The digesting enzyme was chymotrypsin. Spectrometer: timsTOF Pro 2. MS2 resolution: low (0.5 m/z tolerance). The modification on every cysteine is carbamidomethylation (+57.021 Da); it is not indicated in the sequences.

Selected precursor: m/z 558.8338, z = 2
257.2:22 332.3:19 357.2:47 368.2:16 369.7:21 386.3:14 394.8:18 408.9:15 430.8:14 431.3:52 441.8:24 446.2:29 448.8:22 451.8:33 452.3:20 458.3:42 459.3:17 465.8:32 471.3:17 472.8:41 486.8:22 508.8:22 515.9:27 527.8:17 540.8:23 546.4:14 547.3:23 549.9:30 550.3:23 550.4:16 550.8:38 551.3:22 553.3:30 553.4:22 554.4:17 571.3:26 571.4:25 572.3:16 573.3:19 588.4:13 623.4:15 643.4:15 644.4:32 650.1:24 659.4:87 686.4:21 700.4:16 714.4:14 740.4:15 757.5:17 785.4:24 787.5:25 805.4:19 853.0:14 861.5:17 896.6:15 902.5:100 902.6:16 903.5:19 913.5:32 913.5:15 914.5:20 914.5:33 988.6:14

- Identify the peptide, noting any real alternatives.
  {"TLDKLDVKGK": "firm"}

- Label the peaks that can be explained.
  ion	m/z
y3	332.3
y4	431.3
y5	546.4
y6	659.4
y7	787.5
y8	902.5
y8^2	451.8
b4	458.3
b5	571.3
b6	686.4
b7	785.4
b8	913.5
b5-H2O	553.3
b8-NH3	896.6
p-H2O^2	549.9
b4+i	459.3